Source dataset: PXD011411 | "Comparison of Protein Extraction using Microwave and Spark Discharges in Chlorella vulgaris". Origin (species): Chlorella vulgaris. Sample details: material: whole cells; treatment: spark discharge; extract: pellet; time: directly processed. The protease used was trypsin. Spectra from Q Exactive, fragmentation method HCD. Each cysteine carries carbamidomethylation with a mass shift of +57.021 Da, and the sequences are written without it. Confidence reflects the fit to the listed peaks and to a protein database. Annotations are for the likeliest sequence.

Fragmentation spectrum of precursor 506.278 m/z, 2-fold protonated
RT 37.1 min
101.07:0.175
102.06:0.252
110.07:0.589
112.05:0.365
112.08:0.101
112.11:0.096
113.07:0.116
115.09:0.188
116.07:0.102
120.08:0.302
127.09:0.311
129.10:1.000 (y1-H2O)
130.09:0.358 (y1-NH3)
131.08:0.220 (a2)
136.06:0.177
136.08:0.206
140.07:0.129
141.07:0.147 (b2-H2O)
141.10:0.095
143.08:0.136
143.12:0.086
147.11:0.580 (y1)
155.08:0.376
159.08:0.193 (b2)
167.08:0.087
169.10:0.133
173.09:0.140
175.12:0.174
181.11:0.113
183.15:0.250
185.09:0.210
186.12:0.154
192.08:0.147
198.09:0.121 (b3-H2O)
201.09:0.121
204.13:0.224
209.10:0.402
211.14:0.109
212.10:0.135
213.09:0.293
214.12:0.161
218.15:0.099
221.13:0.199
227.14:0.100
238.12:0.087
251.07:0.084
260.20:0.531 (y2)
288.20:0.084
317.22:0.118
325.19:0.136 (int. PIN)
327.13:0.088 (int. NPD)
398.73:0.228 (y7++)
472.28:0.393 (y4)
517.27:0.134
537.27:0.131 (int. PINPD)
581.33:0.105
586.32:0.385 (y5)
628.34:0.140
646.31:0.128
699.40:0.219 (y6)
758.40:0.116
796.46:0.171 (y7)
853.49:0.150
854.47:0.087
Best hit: ASGPINPDIK 99%
Calculated monoisotopic mass: 1010.5397 Da
Matched intensity: 37%
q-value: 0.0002
Taxon: Chlorella vulgaris
Precursor neutral mass: 1010.541 Da
Order not fixed by the main ion series: A1-S2, P7-D8